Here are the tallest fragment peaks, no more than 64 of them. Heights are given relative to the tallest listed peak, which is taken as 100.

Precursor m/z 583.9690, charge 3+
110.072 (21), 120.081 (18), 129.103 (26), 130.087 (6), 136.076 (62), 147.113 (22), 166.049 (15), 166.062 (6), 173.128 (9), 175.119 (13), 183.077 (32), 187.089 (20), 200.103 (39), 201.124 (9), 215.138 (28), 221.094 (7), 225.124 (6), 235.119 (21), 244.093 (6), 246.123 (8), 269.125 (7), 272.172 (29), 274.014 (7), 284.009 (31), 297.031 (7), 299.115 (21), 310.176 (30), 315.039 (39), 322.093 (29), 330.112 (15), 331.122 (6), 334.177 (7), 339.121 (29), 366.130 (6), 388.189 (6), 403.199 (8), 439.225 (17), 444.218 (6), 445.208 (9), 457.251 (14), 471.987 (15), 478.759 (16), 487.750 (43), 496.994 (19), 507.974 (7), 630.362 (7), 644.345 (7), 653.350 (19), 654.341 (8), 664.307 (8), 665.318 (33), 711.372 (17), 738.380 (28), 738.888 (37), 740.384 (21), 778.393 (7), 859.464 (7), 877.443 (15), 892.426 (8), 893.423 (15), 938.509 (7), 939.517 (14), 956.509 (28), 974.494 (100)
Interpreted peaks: y1 = 147.113, y2 = 310.176, y3 = 439.225, y5 = 653.350, y6 = 740.384, y7 = 877.443, y8 = 974.494, y8^2+ = 487.750, y11^2+ = 654.341, y1-H2O = 129.103, y1-NH3 = 130.087, internal IYG = 334.177, immonium H = 110.072, immonium Y = 136.076
Candidate peptides: {"[Carbamyl]-AQSIYGIPHSTLEYK": "90%"}
Modifications: carbamylation on the N-terminus | Molecular formula: C79H120N20O25 | Monoisotopic mass: 1748.8733 Da | Precursor error: +6.7 ppm | Protein: Ligand-dependent corepressor (LCOR, Q96JN0) | Measured neutral mass: 1748.885 Da

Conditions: The sample was taken from Homo sapiens. The proteins underwent trypsin digestion. MS2 fragmentation method: HCD.